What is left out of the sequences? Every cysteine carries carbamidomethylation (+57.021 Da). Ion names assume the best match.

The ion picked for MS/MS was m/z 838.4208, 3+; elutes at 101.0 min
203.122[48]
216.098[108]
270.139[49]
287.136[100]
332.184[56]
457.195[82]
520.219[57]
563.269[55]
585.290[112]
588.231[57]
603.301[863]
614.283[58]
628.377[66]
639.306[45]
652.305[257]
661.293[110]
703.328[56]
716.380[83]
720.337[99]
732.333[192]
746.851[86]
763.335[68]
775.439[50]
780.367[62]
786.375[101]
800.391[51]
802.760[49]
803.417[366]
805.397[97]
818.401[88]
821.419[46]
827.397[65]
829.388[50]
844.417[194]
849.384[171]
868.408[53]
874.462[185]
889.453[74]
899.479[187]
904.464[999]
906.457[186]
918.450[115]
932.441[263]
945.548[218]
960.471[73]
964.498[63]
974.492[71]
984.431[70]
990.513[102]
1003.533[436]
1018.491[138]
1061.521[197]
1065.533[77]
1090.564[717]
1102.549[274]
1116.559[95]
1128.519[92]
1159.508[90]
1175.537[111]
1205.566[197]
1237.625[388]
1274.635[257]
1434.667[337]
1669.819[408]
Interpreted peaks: 603.30 -> y5; 716.38 -> y6; 803.42 -> y7; 904.46 -> y8; 1003.53 -> y9; 1090.56 -> y10; 1237.63 -> y11; 1669.82 -> y15; 899.48 -> y16²⁺; 216.10 -> b2; 287.14 -> b3; 588.23 -> b6; 844.42 -> b8; 805.40 -> b15²⁺; 585.29 -> y5-H2O; 827.40 -> b8-NH3; 746.85 -> b14-H2O²⁺; 457.20 -> int PTEE
Proposed peptide: TNAADDKKPAYTFSVTSLPTEEK [very strong]
Modifications: none | Formula: C110H173N27O40 | Calculated monoisotopic mass: 2512.2333 Da | Precursor mass error: +2.9 ppm | Matched intensity: 51% | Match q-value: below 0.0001

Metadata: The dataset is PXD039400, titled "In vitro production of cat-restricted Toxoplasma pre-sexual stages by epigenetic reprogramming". The study's record names Homo sapiens and Toxoplasma gondii RH. Experimental condition: strain: RH AP2XII-1 mAID / AP2XI-2 mAID; material: infected human foreskin fibroblast cells; genotype: AP2XII-1 and AP2XI-2 conditional double knockdown (auxin-inducible degron); treatment: indole-3-acetic acid (AP2 depletion); time: 48 h; medium: DMEM with 10% fetal bovine serum. The digest was prepared with trypsin. Data acquired on Q Exactive HF.